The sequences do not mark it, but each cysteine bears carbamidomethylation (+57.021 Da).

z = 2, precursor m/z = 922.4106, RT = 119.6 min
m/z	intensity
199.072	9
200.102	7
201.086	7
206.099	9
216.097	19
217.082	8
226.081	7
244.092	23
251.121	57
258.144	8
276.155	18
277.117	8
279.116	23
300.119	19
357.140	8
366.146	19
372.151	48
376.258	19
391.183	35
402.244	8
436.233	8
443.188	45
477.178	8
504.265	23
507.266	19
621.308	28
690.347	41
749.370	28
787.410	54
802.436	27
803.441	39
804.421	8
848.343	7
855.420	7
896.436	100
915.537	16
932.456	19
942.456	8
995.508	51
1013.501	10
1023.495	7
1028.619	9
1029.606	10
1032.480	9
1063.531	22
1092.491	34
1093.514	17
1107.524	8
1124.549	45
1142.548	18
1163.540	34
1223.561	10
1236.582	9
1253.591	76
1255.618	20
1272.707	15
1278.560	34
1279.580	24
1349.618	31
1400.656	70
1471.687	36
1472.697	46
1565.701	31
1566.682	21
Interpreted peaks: y7 = 896.436 | y10 = 1253.591 | y11 = 1400.656 | y8 = 995.508 | b3 = 372.151 | y12 isotope = 1472.697 | y9 = 1124.549 | b4 = 443.188 | y12 = 1471.687 | y5 = 621.308 | y6 = 749.370 | b2 = 244.092 | y4 = 507.266 | a2 = 216.097 | y3 = 436.233 | internal FE = 277.117 | y9-NH3 = 1107.524 | internal QA = 200.102 | b7 = 848.343 | b2-H2O = 226.081
Proposed sequence: NEQAFEEVFQNANFR as its M+1 isotope (confidence 0.90)
Chemical formula: C81H115N23O27 | Organism: Homo sapiens | Neutral mass: 1842.807 Da (M+1 peak)

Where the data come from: Sample: Homo sapiens. Sample conditions: material: cell lysate tryptic digest; method: 1D RP UHPLC-MS/MS, 180 min gradient. Protease: trypsin. Fragmented by HCD.